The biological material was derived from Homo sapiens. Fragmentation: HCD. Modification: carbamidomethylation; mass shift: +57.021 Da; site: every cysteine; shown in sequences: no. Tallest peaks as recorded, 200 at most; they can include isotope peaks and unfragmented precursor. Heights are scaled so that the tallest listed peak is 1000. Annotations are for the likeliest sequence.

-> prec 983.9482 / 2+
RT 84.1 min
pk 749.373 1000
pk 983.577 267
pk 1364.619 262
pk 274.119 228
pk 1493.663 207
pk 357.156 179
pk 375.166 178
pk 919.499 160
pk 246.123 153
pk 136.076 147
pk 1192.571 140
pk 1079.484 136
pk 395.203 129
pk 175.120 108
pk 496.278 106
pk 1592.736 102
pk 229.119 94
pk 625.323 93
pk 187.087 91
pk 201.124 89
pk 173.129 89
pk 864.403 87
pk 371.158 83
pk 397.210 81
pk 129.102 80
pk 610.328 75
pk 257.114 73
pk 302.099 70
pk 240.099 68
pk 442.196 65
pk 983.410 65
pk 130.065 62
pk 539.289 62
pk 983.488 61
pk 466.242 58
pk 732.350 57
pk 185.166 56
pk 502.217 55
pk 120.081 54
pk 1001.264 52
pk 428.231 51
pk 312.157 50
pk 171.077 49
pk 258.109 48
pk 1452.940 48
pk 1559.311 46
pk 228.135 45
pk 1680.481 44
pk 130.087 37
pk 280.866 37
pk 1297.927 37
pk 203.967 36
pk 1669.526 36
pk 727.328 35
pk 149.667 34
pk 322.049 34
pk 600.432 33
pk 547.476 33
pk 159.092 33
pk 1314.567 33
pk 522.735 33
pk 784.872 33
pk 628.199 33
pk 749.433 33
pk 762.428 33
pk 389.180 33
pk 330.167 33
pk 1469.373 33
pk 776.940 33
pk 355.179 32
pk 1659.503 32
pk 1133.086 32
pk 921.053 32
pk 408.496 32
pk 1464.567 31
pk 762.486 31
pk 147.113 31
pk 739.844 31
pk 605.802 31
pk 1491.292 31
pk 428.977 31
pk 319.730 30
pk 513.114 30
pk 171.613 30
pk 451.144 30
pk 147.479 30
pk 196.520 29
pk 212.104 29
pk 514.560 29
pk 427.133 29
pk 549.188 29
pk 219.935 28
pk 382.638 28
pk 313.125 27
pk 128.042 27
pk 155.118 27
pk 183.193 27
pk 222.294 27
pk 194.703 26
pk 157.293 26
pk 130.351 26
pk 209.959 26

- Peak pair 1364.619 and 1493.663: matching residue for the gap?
  Observed 129.044, residue mass 129.043, matched to glutamate (E).

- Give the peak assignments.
  - 175.120: y1 +R
- 395.203: y3 +GY
- 466.242: y4 +A
- 749.373: y6 +PW
- 864.403: y7 +D
- 1079.484: y9 +NT
- 1192.571: y10 +I
- 1364.619: y12 +GD
- 1493.663: y13 +E
- 1592.736: y14 +V
- 274.119: b2 +SW
- 375.166: b3 +T
- 732.350: y6-17
- 357.156: b3-18
- 246.123: a2
- 173.129: internal TV-28
- 201.124: internal TV
- 228.135: internal IN
- 229.119: internal VE
- 302.099: internal EGD
- 312.157: internal TVE-18
- 330.167: internal TVE
- 355.179: internal PWA
- 136.076: imm(Y)
- 159.092: imm(W)

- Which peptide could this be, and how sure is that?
  SWTVEGDINTDPWAGYR (very high, 99%)